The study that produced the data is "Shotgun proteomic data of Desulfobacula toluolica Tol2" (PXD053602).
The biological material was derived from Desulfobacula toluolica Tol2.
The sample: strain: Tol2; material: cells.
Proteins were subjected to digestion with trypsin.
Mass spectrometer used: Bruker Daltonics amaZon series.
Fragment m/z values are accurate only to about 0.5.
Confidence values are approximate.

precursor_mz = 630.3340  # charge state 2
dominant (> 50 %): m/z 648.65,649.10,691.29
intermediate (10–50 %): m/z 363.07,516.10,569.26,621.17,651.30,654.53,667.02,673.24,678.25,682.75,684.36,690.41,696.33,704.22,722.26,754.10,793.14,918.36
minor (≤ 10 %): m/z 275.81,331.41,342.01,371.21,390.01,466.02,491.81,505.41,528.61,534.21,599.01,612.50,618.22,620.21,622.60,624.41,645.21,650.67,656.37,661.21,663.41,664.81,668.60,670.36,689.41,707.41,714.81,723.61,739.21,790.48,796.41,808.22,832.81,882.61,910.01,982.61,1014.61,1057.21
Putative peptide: DIIQVNTLSEK
Estimated probability: 0.95
Not ruled out: nothing close
Modified residues: none | Chemical formula: C54H94N14O20 | Backbone bonds with an ion: 4 of 10 | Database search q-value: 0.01 | Neutral mass: 1258.653 Da | Stretches of unproven order: D1-I3, N6-L8, S9-K11
Matched peaks: 691.29 -> y6 | 621.17 -> prec-H2O^2 | 363.07 -> y3 | 918.36 -> y8 | 569.26 -> b5 | 342.01 -> b3 | 790.48 -> y7